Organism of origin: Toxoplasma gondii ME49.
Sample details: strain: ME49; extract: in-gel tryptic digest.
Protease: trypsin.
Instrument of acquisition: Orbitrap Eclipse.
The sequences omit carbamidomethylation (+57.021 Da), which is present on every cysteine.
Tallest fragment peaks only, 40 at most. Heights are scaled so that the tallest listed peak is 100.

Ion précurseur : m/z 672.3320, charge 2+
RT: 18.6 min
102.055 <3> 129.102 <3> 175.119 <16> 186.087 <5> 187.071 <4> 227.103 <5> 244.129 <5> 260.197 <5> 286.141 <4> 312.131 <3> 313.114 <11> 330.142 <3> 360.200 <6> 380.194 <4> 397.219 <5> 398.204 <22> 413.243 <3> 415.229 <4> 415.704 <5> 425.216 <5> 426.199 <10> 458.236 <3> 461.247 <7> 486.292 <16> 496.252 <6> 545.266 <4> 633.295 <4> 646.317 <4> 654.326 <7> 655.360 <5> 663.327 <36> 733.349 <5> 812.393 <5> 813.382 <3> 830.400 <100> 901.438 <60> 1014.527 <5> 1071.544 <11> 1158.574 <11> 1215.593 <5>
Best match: QGSGIAPSTSGPER
Posterior probability: 99%
Lower-ranked matches: none found
PTMs: none | Elemental formula: C54H90N18O22 | Calculated mass: 1342.6477 Da | Precursor error: +1.3 ppm | From protein: Transmembrane protein (TGME49_311210, S8EUS1) | Protein's organism: Toxoplasma gondii | Precursor neutral mass: 1342.649 Da | Residues whose order the peaks leave open: G11-E13
Fragment ions: 830.400 = y8+ | 901.438 = y9+ | 663.327 = parent-H2O++ | 175.119 = y1+ | 1158.574 = y12+ | 313.114 = b4-NH3+ | 1071.544 = y11+ | 426.199 = b5-NH3+ | 496.252 = b6-H2O+ | 186.087 = b2+ | 733.349 = y7+ | 1014.527 = y10+ | 227.103 = internal PE | 415.704 = y8++ | 1215.593 = y13+ | 425.216 = b5-H2O+ | 812.393 = y8-H2O+ | 646.317 = y6+ | 286.141 = internal PST | 545.266 = y5+ | 312.131 = b4-H2O+ | 102.055 = imm. E | 813.382 = y8-NH3+ | 458.236 = y4+ | 330.142 = b4+